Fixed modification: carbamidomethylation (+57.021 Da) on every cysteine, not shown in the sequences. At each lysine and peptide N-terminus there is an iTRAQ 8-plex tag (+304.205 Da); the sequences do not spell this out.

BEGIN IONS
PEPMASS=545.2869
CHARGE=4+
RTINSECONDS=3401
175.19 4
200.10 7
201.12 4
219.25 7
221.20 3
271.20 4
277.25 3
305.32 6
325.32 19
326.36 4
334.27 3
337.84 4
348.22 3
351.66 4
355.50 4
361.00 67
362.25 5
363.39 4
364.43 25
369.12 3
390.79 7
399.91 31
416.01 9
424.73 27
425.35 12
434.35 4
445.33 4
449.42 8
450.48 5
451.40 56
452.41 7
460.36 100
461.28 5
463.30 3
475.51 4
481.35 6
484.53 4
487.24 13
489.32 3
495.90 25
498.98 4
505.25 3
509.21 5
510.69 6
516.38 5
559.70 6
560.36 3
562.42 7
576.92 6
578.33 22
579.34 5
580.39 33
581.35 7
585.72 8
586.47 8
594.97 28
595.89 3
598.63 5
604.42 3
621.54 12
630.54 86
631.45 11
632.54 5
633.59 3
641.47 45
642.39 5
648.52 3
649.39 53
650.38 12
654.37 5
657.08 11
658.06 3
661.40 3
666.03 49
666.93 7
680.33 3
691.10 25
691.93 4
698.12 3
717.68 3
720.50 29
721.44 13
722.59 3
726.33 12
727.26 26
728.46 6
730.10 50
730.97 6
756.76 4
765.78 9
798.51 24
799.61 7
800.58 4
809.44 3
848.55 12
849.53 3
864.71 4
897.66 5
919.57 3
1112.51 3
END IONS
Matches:
* GTDAAQAAQYVAM[Oxidation]EK (firm, 99%)
Formula: C79[13C]14H152N24[15N]2O31S
Theoretical neutral mass: 2177.1248 Da
Precursor error: -2.9 ppm
Intensity explained: 71%
Bonds covered: 12 of 14
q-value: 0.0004
Measured neutral mass: 2177.118 Da
Ions assigned: {"460.36": "b7++", "630.54": "y8++", "361.00": "b5++", "451.40": "y1", "649.39": "b4", "730.10": "y10++", "666.03": "y9++", "641.47": "b10++", "580.39": "y2", "399.91": "y4++", "720.50": "b5", "594.97": "y7++", "691.10": "b11++", "364.43": "y3++", "495.90": "b8++", "798.51": "y4", "578.33": "b3", "325.32": "b4++", "721.44": "b5 isotope", "726.33": "b12++", "848.55": "b6", "650.38": "b4 isotope", "657.08": "y9-H2O++", "765.78": "y11++", "449.42": "y5++", "452.41": "y1 isotope", "799.61": "y4 isotope", "581.35": "y2 isotope", "562.42": "y2-H2O", "579.34": "b3 isotope", "445.33": "b2-H2O", "434.35": "y1-NH3", "463.30": "b2", "334.27": "a1", "919.57": "b7"}

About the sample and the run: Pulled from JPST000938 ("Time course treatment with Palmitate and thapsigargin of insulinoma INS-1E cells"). The sample was sourced from Rattus rattus. Sample conditions: material: INS-1E insulinoma cells; strain: INS-1E. Proteins were digested with trypsin. Instrument and fragmentation method: LTQ Orbitrap Velos, CID. Fragment m/z values are accurate only to about 0.5.